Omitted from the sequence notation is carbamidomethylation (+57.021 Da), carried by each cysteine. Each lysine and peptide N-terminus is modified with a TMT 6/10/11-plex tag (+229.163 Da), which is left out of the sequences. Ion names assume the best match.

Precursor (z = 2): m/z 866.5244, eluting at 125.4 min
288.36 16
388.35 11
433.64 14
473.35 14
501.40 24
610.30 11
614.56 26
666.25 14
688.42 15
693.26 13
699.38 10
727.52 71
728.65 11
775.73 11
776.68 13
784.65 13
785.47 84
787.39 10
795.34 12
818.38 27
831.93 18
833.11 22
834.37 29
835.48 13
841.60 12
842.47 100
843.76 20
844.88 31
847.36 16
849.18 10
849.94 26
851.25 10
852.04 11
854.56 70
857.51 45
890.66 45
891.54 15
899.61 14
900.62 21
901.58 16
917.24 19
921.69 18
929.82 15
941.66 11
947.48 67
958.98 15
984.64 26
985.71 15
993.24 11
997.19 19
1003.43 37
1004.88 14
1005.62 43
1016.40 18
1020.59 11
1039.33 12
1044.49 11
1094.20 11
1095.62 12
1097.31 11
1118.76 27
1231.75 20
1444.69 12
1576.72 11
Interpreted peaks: 688.42: y5 | 785.47: y6 +P | 842.47: y7 +G | 1005.62: y8 +Y | 1118.76: y9 +L | 1231.75: y10 +L | 388.35: b2 +TG | 501.40: b3 +I | 614.56: b4 +L | 727.52: b5 +L | 890.66: b6 +Y | 947.48: b7 +G | 473.35: a3 | 857.51: precursor-H2O 2+ | 728.65: b5 isotope | 891.54: b6 isotope
Peptide: TGILLYGPPGTGK, 99%
Modifications: only the fixed ones | Calculated monoisotopic mass: 1731.0337 Da | Error: +0.3 ppm | Explained intensity: 43% | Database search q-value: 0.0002 | From protein: Peroxisomal ATPase PEX1 (PEX1, O43933) | Protein positions: 875-887 | Taxon: Homo sapiens | Observed mass: 1731.034 Da

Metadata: The sample was prepared from Homo sapiens. Reduction with DTT, chloroacetamide alkylation, trypsin digestion, C18 desalting, TMT10plex labeling, pooled, high-pH reversed-phase fractionation into 8 fractions; nano-LC C18 50 cm, Orbitrap Fusion, multinotch SPS-MS3 quantitation. For digestion, trypsin was used. Run on Orbitrap Fusion, fragmented with CID. The fragment scans are low resolution (about ±0.5 m/z).